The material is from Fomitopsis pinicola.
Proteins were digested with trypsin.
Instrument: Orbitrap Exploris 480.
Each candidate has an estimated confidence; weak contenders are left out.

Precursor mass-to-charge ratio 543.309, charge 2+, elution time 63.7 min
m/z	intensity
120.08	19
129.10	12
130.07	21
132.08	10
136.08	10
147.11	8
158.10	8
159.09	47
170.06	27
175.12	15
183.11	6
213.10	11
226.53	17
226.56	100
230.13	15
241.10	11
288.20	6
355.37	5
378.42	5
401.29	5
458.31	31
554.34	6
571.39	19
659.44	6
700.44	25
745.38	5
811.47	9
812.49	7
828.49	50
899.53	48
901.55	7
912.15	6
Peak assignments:
175.12	y1 +R
288.20	y2 +I
401.29	y3 +L
458.31	y4 +G
571.39	y5 +L
700.44	y6 +E
828.49	y7 +Q
899.53	y8 +A
811.47	y7-NH3
230.13	a2
159.09	immonium W
Peptide call: WAQELGLIR (99%)
Modifications: none
Calculated mass: 1084.6029 Da
Share of listed intensity explained: 47%
Bond coverage: 8 of 8
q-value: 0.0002
Order not shown by the fragments: none